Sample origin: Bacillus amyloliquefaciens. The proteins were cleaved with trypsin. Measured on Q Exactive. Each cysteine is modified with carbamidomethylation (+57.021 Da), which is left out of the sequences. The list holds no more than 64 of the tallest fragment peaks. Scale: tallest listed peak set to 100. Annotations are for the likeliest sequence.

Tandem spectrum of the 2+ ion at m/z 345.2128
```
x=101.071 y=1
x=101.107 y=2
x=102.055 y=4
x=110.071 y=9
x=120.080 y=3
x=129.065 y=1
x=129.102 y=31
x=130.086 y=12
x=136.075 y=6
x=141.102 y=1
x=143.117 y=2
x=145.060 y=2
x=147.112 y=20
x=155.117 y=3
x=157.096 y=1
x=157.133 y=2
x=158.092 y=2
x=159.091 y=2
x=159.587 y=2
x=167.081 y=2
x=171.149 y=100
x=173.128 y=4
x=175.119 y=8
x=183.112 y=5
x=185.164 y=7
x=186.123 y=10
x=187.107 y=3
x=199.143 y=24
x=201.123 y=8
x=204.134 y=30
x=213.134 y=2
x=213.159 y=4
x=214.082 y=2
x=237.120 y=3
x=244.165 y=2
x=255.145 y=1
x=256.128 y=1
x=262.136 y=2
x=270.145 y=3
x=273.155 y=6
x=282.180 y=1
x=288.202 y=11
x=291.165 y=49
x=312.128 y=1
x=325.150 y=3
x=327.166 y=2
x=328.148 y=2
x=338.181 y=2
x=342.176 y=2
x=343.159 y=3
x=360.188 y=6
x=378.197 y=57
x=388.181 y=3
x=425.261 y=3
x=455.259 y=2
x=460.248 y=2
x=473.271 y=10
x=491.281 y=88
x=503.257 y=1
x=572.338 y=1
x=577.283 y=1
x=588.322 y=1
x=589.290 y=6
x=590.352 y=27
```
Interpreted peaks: {"y1": 147.112, "y2": 204.134, "y3": 291.165, "y4": 378.197, "y5": 491.281, "y6": 590.352, "b2": 199.143, "y1-H2O": 129.102, "y1-NH3": 130.086, "y2-H2O": 186.123, "y2-NH3": 187.107, "y3-H2O": 273.155, "y4-H2O": 360.188, "y5-H2O": 473.271, "y6-H2O": 572.338, "a2": 171.149, "internal-SG": 145.060, "internal-LS-CO": 173.128, "internal-LS-H2O": 183.112, "internal-VL-CO": 185.164, "internal-LS": 201.123, "internal-VL": 213.159, "Imm-K": 101.107}
Leading candidate: VVLSSGK
Certainty: 99%
Calculated mass: 688.4119 Da
Backbone bonds with an ion: 6 of 6
Measured neutral mass: 688.411 Da